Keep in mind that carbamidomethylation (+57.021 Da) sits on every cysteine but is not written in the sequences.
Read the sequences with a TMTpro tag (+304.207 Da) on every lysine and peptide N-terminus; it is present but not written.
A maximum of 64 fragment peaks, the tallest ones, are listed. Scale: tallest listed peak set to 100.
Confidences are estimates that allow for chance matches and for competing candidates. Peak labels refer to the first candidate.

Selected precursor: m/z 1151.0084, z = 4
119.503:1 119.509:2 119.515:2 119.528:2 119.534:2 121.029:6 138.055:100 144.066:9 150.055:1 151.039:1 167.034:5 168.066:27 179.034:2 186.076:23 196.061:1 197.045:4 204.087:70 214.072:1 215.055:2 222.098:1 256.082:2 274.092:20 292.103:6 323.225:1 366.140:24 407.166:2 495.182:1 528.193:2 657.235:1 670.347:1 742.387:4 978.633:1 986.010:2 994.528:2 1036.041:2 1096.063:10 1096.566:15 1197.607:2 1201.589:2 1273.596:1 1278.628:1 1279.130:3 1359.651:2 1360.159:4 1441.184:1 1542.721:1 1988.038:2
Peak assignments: none made
Proposed sequence: not identified
Measured neutral mass: 4600.004 Da

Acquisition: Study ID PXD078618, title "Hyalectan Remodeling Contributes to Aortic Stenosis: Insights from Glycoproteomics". Species: Homo sapiens. Recorded for this sample: material: aortic valve leaflet; extract: guanidine HCl extract, glycopeptide enriched (HILIC-Z); multiplexed groups: control valve, noncalcified and calcified regions of diseased valve, pooled reference. The peptides result from digestion with trypsin. Instrument = Orbitrap Ascend; fragmentation = HCD.